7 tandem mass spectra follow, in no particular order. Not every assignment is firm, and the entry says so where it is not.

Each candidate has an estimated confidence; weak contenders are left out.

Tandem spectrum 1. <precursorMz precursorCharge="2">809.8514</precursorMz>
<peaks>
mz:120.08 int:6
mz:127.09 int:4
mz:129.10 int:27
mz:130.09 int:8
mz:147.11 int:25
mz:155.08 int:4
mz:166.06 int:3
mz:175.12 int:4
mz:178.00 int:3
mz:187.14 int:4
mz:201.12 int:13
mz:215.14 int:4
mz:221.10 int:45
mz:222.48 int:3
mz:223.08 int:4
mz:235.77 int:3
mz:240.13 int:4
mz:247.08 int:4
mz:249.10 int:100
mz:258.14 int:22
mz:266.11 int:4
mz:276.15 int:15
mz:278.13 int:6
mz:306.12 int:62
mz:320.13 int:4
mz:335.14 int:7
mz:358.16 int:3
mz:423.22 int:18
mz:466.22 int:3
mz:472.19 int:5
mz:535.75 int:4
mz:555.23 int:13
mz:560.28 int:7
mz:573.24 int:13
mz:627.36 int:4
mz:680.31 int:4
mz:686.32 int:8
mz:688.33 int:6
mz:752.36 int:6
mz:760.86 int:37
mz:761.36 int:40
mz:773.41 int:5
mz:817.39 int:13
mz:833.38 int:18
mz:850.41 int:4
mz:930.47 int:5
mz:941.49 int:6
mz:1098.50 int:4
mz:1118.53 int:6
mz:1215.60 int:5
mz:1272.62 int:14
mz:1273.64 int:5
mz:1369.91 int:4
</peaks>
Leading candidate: Q[Deamidated]HGPS[Phospho]TLEQHFEK [moderate, 65%]; or Q[Deamidated]HGPST[Phospho]LEQHFEK [very low, 35%]
Localization is not certain.
Annotated peaks for the leading candidate:
<peaks>
mz:120.08 int:6 [imm(F)]
mz:127.09 int:4 [internal GP-CO]
mz:129.10 int:27 [y1-H2O]
mz:130.09 int:8 [y1-NH3]
mz:147.11 int:25 [y1]
mz:155.08 int:4 [internal GP]
mz:166.06 int:3 [?]
mz:175.12 int:4 [?]
mz:178.00 int:3 [?]
mz:187.14 int:4 [internal TL-CO]
mz:201.12 int:13 [?]
mz:215.14 int:4 [internal TL]
mz:221.10 int:45 [?]
mz:222.48 int:3 [?]
mz:223.08 int:4 [?]
mz:235.77 int:3 [?]
mz:240.13 int:4 [?]
mz:247.08 int:4 [?]
mz:249.10 int:100 [b2-H2O]
mz:258.14 int:22 [y2-H2O]
mz:266.11 int:4 [?]
mz:276.15 int:15 [y2]
mz:278.13 int:6 [?]
mz:306.12 int:62 [b3-H2O]
mz:320.13 int:4 [?]
mz:335.14 int:7 [?]
mz:358.16 int:3 [?]
mz:423.22 int:18 [y3]
mz:466.22 int:3 [?]
mz:472.19 int:5 [?]
mz:535.75 int:4 [?]
mz:555.23 int:13 [?]
mz:560.28 int:7 [y4]
mz:573.24 int:13 [?]
mz:627.36 int:4 [?]
mz:680.31 int:4 [?]
mz:686.32 int:8 [?]
mz:688.33 int:6 [y5]
mz:752.36 int:6 [?]
mz:760.86 int:37 [precursor-H3PO4++]
mz:761.36 int:40 [precursor-H3PO4++ isotope]
mz:773.41 int:5 [?]
mz:817.39 int:13 [y6]
mz:833.38 int:18 [b8-H3PO4]
mz:850.41 int:4 [?]
mz:930.47 int:5 [y7]
mz:941.49 int:6 [?]
mz:1098.50 int:4 [b10-H3PO4]
mz:1118.53 int:6 [?]
mz:1215.60 int:5 [?]
mz:1272.62 int:14 [?]
mz:1273.64 int:5 [?]
mz:1369.91 int:4 [?]
</peaks>

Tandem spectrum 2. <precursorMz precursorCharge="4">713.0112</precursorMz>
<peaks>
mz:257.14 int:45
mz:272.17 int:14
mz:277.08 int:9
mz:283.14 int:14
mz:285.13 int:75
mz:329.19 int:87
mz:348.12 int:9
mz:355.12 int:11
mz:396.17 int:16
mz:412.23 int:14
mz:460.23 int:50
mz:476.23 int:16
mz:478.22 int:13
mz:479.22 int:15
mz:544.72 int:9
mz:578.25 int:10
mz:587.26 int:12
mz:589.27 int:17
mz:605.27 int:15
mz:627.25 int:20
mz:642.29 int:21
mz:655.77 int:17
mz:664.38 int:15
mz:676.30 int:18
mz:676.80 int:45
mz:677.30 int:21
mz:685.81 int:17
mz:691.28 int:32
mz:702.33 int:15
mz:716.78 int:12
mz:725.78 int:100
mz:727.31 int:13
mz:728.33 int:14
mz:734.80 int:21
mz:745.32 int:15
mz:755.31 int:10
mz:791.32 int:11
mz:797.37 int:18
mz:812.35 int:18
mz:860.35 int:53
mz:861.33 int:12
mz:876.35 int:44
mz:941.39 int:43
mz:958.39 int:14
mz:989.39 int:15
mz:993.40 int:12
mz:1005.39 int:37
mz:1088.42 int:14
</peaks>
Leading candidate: HFES[Phospho]TGRASAEGASM[Oxidation]M[Oxidation]EDS[Phospho]SEMGPR [low, 45%]; or HFESTGRAS[Phospho]AEGASM[Oxidation]M[Oxidation]EDS[Phospho]SEMGPR [very low, 35%]; or HFEST[Phospho]GRASAEGASM[Oxidation]M[Oxidation]EDS[Phospho]SEMGPR [very low, 15%]
Localization is not certain.
Annotated peaks for the leading candidate:
<peaks>
mz:257.14 int:45 [a2]
mz:272.17 int:14 [y2]
mz:277.08 int:9 [internal M[Oxidation]E]
mz:283.14 int:14 [?]
mz:285.13 int:75 [b2]
mz:329.19 int:87 [y3]
mz:348.12 int:9 [internal SEM]
mz:355.12 int:11 [?]
mz:396.17 int:16 [b3-H2O]
mz:412.23 int:14 [?]
mz:460.23 int:50 [y4]
mz:476.23 int:16 [?]
mz:478.22 int:13 [b9-H3PO4++]
mz:479.22 int:15 [?]
mz:544.72 int:9 [?]
mz:578.25 int:10 [?]
mz:587.26 int:12 [?]
mz:589.27 int:17 [y5]
mz:605.27 int:15 [?]
mz:627.25 int:20 [b11++]
mz:642.29 int:21 [b13-H3PO4++]
mz:655.77 int:17 [b12++]
mz:664.38 int:15 [?]
mz:676.30 int:18 [y6]
mz:676.80 int:45 [?]
mz:677.30 int:21 [?]
mz:685.81 int:17 [b14-H3PO4++]
mz:691.28 int:32 [b13++]
mz:702.33 int:15 [?]
mz:716.78 int:12 [?]
mz:725.78 int:100 [b14-H2O++]
mz:727.31 int:13 [?]
mz:728.33 int:14 [?]
mz:734.80 int:21 [b14++]
mz:745.32 int:15 [y7-H3PO4]
mz:755.31 int:10 [?]
mz:791.32 int:11 [?]
mz:797.37 int:18 [b7-H3PO4]
mz:812.35 int:18 [?]
mz:860.35 int:53 [y8-H3PO4]
mz:861.33 int:12 [?]
mz:876.35 int:44 [?]
mz:941.39 int:43 [?]
mz:958.39 int:14 [?]
mz:989.39 int:15 [y9-H3PO4]
mz:993.40 int:12 [?]
mz:1005.39 int:37 [?]
mz:1088.42 int:14 [?]
</peaks>

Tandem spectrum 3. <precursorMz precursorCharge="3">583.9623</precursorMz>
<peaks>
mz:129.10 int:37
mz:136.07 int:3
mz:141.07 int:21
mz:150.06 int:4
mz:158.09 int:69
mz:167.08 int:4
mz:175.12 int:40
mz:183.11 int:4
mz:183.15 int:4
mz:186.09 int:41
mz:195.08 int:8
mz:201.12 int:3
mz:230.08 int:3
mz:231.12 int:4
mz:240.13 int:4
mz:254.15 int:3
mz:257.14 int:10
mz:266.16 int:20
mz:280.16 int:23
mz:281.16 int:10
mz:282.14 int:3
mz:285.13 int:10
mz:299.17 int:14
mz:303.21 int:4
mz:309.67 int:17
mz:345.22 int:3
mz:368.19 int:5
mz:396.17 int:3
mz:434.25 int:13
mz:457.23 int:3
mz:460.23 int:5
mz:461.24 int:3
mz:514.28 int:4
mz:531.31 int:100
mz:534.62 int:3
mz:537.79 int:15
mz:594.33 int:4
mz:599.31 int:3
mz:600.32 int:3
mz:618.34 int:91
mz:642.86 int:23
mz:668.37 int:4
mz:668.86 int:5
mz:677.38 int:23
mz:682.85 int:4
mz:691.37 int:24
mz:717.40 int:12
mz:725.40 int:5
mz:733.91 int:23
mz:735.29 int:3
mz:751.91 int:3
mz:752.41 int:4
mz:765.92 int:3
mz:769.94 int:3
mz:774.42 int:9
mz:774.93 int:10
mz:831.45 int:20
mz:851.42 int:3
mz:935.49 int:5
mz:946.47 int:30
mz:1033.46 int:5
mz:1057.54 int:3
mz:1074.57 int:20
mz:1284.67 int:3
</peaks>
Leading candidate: NALS[Phospho]PLKDNVSPMKR [very high, 99%]
Annotated peaks:
<peaks>
mz:129.10 int:37 [?]
mz:136.07 int:3 [?]
mz:141.07 int:21 [?]
mz:150.06 int:4 [?]
mz:158.09 int:69 [a2]
mz:167.08 int:4 [?]
mz:175.12 int:40 [y1]
mz:183.11 int:4 [?]
mz:183.15 int:4 [?]
mz:186.09 int:41 [b2]
mz:195.08 int:8 [?]
mz:201.12 int:3 [?]
mz:230.08 int:3 [internal DN]
mz:231.12 int:4 [?]
mz:240.13 int:4 [?]
mz:254.15 int:3 [?]
mz:257.14 int:10 [?]
mz:266.16 int:20 [y4++]
mz:280.16 int:23 [?]
mz:281.16 int:10 [b3-H2O]
mz:282.14 int:3 [b3-NH3]
mz:285.13 int:10 [?]
mz:299.17 int:14 [b3]
mz:303.21 int:4 [y2]
mz:309.67 int:17 [y5++]
mz:345.22 int:3 [?]
mz:368.19 int:5 [b4-H3PO4]
mz:396.17 int:3 [?]
mz:434.25 int:13 [y3]
mz:457.23 int:3 [internal KDNV]
mz:460.23 int:5 [?]
mz:461.24 int:3 [?]
mz:514.28 int:4 [y4-NH3]
mz:531.31 int:100 [y4]
mz:534.62 int:3 [?]
mz:537.79 int:15 [y9++]
mz:594.33 int:4 [y10++]
mz:599.31 int:3 [?]
mz:600.32 int:3 [y5-H2O]
mz:618.34 int:91 [y5]
mz:642.86 int:23 [y11++]
mz:668.37 int:4 [?]
mz:668.86 int:5 [?]
mz:677.38 int:23 [?]
mz:682.85 int:4 [?]
mz:691.37 int:24 [?]
mz:717.40 int:12 [y6]
mz:725.40 int:5 [?]
mz:733.91 int:23 [y13-H3PO4++]
mz:735.29 int:3 [?]
mz:751.91 int:3 [?]
mz:752.41 int:4 [?]
mz:765.92 int:3 [?]
mz:769.94 int:3 [?]
mz:774.42 int:9 [?]
mz:774.93 int:10 [?]
mz:831.45 int:20 [y7]
mz:851.42 int:3 [?]
mz:935.49 int:5 [b9-H3PO4]
mz:946.47 int:30 [y8]
mz:1033.46 int:5 [b9]
mz:1057.54 int:3 [y9-NH3]
mz:1074.57 int:20 [y9]
mz:1284.67 int:3 [?]
</peaks>

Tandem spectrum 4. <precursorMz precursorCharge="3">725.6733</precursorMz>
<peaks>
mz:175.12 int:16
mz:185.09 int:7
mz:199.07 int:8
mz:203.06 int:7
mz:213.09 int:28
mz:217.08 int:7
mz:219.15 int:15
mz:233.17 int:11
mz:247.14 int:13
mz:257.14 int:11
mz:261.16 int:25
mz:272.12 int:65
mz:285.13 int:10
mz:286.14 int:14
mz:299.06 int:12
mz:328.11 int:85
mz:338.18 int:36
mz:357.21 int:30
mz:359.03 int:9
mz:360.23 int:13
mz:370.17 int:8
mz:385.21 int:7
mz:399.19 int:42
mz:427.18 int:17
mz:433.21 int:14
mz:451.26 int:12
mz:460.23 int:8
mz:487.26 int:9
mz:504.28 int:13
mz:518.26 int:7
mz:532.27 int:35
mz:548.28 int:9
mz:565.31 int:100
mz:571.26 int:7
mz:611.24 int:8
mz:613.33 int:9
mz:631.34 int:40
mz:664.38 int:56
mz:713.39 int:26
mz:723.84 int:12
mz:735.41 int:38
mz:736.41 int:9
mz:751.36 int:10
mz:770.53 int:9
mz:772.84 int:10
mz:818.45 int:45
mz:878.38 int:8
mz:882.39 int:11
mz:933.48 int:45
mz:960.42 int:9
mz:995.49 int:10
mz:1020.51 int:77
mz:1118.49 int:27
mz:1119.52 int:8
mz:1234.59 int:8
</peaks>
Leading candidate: VGDIFVPDDVSDT[Phospho]AVNIYR [very high, 98%]
Annotated peaks:
<peaks>
mz:175.12 int:16 [y1]
mz:185.09 int:7 [internal PD-CO]
mz:199.07 int:8 [?]
mz:203.06 int:7 [internal SD]
mz:213.09 int:28 [internal PD]
mz:217.08 int:7 [?]
mz:219.15 int:15 [internal FV-CO]
mz:233.17 int:11 [internal IF-CO]
mz:247.14 int:13 [internal FV]
mz:257.14 int:11 [?]
mz:261.16 int:25 [internal IF]
mz:272.12 int:65 [b3]
mz:285.13 int:10 [?]
mz:286.14 int:14 [internal GDI]
mz:299.06 int:12 [?]
mz:328.11 int:85 [internal PDD]
mz:338.18 int:36 [y2]
mz:357.21 int:30 [a4]
mz:359.03 int:9 [?]
mz:360.23 int:13 [internal IFV]
mz:370.17 int:8 [?]
mz:385.21 int:7 [b4]
mz:399.19 int:42 [?]
mz:427.18 int:17 [internal VPDD]
mz:433.21 int:14 [internal GDIF]
mz:451.26 int:12 [y3]
mz:460.23 int:8 [?]
mz:487.26 int:9 [?]
mz:504.28 int:13 [a5]
mz:518.26 int:7 [?]
mz:532.27 int:35 [b5]
mz:548.28 int:9 [y4-NH3]
mz:565.31 int:100 [y4]
mz:571.26 int:7 [?]
mz:611.24 int:8 [?]
mz:613.33 int:9 [b6-H2O]
mz:631.34 int:40 [b6]
mz:664.38 int:56 [y5]
mz:713.39 int:26 [?]
mz:723.84 int:12 [y13-H3PO4++]
mz:735.41 int:38 [y6]
mz:736.41 int:9 [y6 isotope]
mz:751.36 int:10 [?]
mz:770.53 int:9 [?]
mz:772.84 int:10 [y13++]
mz:818.45 int:45 [y7-H3PO4]
mz:878.38 int:8 [?]
mz:882.39 int:11 [?]
mz:933.48 int:45 [y8-H3PO4]
mz:960.42 int:9 [?]
mz:995.49 int:10 [?]
mz:1020.51 int:77 [y9-H3PO4]
mz:1118.49 int:27 [y9]
mz:1119.52 int:8 [?]
mz:1234.59 int:8 [y11-H3PO4]
</peaks>

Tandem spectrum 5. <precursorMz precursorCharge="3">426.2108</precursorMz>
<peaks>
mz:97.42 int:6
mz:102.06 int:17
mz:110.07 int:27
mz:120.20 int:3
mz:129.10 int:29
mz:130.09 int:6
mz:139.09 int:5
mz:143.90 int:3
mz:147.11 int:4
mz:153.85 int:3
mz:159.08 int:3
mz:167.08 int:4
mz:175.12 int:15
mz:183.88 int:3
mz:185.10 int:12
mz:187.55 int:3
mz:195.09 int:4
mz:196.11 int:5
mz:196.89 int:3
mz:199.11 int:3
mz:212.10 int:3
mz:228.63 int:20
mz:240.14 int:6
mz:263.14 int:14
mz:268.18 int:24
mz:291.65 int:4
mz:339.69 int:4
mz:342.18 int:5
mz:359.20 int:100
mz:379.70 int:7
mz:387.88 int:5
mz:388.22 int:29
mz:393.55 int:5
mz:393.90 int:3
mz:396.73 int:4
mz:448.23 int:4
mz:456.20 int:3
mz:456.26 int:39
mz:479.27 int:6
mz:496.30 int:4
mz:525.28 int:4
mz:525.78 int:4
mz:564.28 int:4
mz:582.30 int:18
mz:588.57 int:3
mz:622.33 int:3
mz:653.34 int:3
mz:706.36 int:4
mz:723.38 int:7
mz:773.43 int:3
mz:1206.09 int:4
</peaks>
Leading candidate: KRPNTGS[Phospho]PPSR [very high, 99%]
Annotated peaks:
<peaks>
mz:97.42 int:6 [?]
mz:102.06 int:17 [?]
mz:110.07 int:27 [?]
mz:120.20 int:3 [?]
mz:129.10 int:29 [?]
mz:130.09 int:6 [?]
mz:139.09 int:5 [?]
mz:143.90 int:3 [?]
mz:147.11 int:4 [?]
mz:153.85 int:3 [?]
mz:159.08 int:3 [internal TG]
mz:167.08 int:4 [?]
mz:175.12 int:15 [y1]
mz:183.88 int:3 [?]
mz:185.10 int:12 [?]
mz:187.55 int:3 [?]
mz:195.09 int:4 [?]
mz:196.11 int:5 [?]
mz:196.89 int:3 [?]
mz:199.11 int:3 [?]
mz:212.10 int:3 [internal PN]
mz:228.63 int:20 [y4++]
mz:240.14 int:6 [b4-NH3++]
mz:263.14 int:14 [y5-H3PO4++]
mz:268.18 int:24 [b2-NH3]
mz:291.65 int:4 [y6-H3PO4++]
mz:339.69 int:4 [?]
mz:342.18 int:5 [y3-NH3]
mz:359.20 int:100 [y3]
mz:379.70 int:7 [?]
mz:387.88 int:5 [?]
mz:388.22 int:29 [?]
mz:393.55 int:5 [precursor-H3PO4+++]
mz:393.90 int:3 [?]
mz:396.73 int:4 [?]
mz:448.23 int:4 [?]
mz:456.20 int:3 [?]
mz:456.26 int:39 [y4]
mz:479.27 int:6 [b4-NH3]
mz:496.30 int:4 [b4]
mz:525.28 int:4 [y5-H3PO4]
mz:525.78 int:4 [y10-H3PO4++]
mz:564.28 int:4 [?]
mz:582.30 int:18 [y6-H3PO4]
mz:588.57 int:3 [?]
mz:622.33 int:3 [?]
mz:653.34 int:3 [?]
mz:706.36 int:4 [?]
mz:723.38 int:7 [b7-H3PO4]
mz:773.43 int:3 [?]
mz:1206.09 int:4 [?]
</peaks>

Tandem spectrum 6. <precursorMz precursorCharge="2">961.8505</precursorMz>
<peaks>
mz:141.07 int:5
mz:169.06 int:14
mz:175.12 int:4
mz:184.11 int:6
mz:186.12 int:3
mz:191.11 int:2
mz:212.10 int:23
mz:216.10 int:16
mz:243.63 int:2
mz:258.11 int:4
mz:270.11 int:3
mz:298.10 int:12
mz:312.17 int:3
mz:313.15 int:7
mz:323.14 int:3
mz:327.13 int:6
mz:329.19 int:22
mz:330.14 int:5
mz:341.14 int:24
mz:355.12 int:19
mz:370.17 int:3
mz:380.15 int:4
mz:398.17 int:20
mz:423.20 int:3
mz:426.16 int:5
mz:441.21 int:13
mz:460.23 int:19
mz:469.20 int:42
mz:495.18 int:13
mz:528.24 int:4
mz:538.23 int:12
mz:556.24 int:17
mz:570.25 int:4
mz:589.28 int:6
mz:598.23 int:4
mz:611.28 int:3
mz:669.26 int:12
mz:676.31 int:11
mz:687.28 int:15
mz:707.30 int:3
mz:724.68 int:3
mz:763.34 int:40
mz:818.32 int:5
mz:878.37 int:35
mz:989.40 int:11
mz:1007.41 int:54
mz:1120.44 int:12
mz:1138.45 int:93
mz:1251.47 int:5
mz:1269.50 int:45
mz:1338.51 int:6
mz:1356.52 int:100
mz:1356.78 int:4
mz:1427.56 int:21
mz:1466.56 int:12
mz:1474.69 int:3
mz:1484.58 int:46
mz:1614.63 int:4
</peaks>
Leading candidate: AS[Phospho]AEGASMMEDSSEMGPR [very high, 99%]
Annotated peaks:
<peaks>
mz:141.07 int:5 [b2-H3PO4]
mz:169.06 int:14 [?]
mz:175.12 int:4 [y1]
mz:184.11 int:6 [?]
mz:186.12 int:3 [?]
mz:191.11 int:2 [?]
mz:212.10 int:23 [b3-H3PO4]
mz:216.10 int:16 [internal GAS]
mz:243.63 int:2 [?]
mz:258.11 int:4 [internal AEG]
mz:270.11 int:3 [?]
mz:298.10 int:12 [?]
mz:312.17 int:3 [y3-NH3]
mz:313.15 int:7 [?]
mz:323.14 int:3 [?]
mz:327.13 int:6 [?]
mz:329.19 int:22 [y3]
mz:330.14 int:5 [?]
mz:341.14 int:24 [b4-H3PO4]
mz:355.12 int:19 [?]
mz:370.17 int:3 [?]
mz:380.15 int:4 [?]
mz:398.17 int:20 [b5-H3PO4]
mz:423.20 int:3 [?]
mz:426.16 int:5 [?]
mz:441.21 int:13 [?]
mz:460.23 int:19 [y4]
mz:469.20 int:42 [b6-H3PO4]
mz:495.18 int:13 [?]
mz:528.24 int:4 [?]
mz:538.23 int:12 [?]
mz:556.24 int:17 [b7-H3PO4]
mz:570.25 int:4 [?]
mz:589.28 int:6 [y5]
mz:598.23 int:4 [?]
mz:611.28 int:3 [?]
mz:669.26 int:12 [?]
mz:676.31 int:11 [y6]
mz:687.28 int:15 [b8-H3PO4]
mz:707.30 int:3 [?]
mz:724.68 int:3 [?]
mz:763.34 int:40 [y7]
mz:818.32 int:5 [b9-H3PO4]
mz:878.37 int:35 [y8]
mz:989.40 int:11 [y9-H2O]
mz:1007.41 int:54 [y9]
mz:1120.44 int:12 [y10-H2O]
mz:1138.45 int:93 [y10]
mz:1251.47 int:5 [y11-H2O]
mz:1269.50 int:45 [y11]
mz:1338.51 int:6 [y12-H2O]
mz:1356.52 int:100 [y12]
mz:1356.78 int:4 [?]
mz:1427.56 int:21 [y13]
mz:1466.56 int:12 [y14-H2O]
mz:1474.69 int:3 [?]
mz:1484.58 int:46 [y14]
mz:1614.63 int:4 [?]
</peaks>

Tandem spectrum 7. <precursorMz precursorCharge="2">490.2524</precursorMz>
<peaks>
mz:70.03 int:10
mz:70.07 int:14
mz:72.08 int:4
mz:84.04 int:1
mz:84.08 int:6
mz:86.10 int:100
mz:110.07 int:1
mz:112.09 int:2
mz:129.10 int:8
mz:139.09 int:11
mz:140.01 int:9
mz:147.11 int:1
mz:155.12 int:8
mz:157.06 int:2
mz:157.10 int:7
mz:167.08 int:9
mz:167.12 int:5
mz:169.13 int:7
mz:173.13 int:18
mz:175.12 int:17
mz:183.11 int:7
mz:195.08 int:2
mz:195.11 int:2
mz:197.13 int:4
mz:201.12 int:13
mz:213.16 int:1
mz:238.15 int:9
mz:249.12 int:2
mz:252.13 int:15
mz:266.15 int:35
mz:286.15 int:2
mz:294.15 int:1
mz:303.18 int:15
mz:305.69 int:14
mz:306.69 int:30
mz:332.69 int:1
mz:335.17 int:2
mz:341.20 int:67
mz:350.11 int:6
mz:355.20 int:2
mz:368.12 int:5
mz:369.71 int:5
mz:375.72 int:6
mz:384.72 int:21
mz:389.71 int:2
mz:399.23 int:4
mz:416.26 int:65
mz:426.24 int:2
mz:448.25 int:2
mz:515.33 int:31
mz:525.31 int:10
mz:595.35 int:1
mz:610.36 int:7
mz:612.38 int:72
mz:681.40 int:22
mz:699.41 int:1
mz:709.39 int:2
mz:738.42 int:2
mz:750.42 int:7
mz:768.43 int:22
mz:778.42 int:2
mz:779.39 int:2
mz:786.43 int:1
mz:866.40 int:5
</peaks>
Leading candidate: LSS[Phospho]PVLQR [very high, 98%]
Annotated peaks:
<peaks>
mz:70.03 int:10 [?]
mz:70.07 int:14 [imm(P)]
mz:72.08 int:4 [imm(V)]
mz:84.04 int:1 [imm(Q-NH3)]
mz:84.08 int:6 [?]
mz:86.10 int:100 [imm(L/I)]
mz:110.07 int:1 [?]
mz:112.09 int:2 [imm(R-NH3)]
mz:129.10 int:8 [?]
mz:139.09 int:11 [?]
mz:140.01 int:9 [?]
mz:147.11 int:1 [?]
mz:155.12 int:8 [?]
mz:157.06 int:2 [?]
mz:157.10 int:7 [?]
mz:167.08 int:9 [?]
mz:167.12 int:5 [?]
mz:169.13 int:7 [internal PV-CO]
mz:173.13 int:18 [a2]
mz:175.12 int:17 [y1]
mz:183.11 int:7 [b2-H2O]
mz:195.08 int:2 [?]
mz:195.11 int:2 [?]
mz:197.13 int:4 [internal PV]
mz:201.12 int:13 [b2]
mz:213.16 int:1 [internal VL]
mz:238.15 int:9 [?]
mz:249.12 int:2 [?]
mz:252.13 int:15 [?]
mz:266.15 int:35 [?]
mz:286.15 int:2 [y2-NH3]
mz:294.15 int:1 [?]
mz:303.18 int:15 [y2]
mz:305.69 int:14 [?]
mz:306.69 int:30 [y5++]
mz:332.69 int:1 [?]
mz:335.17 int:2 [?]
mz:341.20 int:67 [y6-H3PO4++]
mz:350.11 int:6 [b3-H2O]
mz:355.20 int:2 [?]
mz:368.12 int:5 [b3]
mz:369.71 int:5 [?]
mz:375.72 int:6 [?]
mz:384.72 int:21 [y7-H3PO4++]
mz:389.71 int:2 [?]
mz:399.23 int:4 [y3-NH3]
mz:416.26 int:65 [y3]
mz:426.24 int:2 [?]
mz:448.25 int:2 [?]
mz:515.33 int:31 [y4]
mz:525.31 int:10 [?]
mz:595.35 int:1 [y5-NH3]
mz:610.36 int:7 [?]
mz:612.38 int:72 [y5]
mz:681.40 int:22 [y6-H3PO4]
mz:699.41 int:1 [?]
mz:709.39 int:2 [?]
mz:738.42 int:2 [?]
mz:750.42 int:7 [?]
mz:768.43 int:22 [y7-H3PO4]
mz:778.42 int:2 [?]
mz:779.39 int:2 [?]
mz:786.43 int:1 [?]
mz:866.40 int:5 [y7]
</peaks>

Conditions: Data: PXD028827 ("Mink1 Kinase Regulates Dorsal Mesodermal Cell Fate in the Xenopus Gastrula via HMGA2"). The sample analysed here came from Xenopus tropicalis. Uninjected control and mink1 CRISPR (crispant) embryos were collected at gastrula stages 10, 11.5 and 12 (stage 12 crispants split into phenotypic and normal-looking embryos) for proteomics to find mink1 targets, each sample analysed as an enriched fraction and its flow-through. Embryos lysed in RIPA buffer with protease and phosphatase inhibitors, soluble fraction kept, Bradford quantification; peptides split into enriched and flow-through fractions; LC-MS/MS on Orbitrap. What were the spectra measured on? LTQ Orbitrap Elite.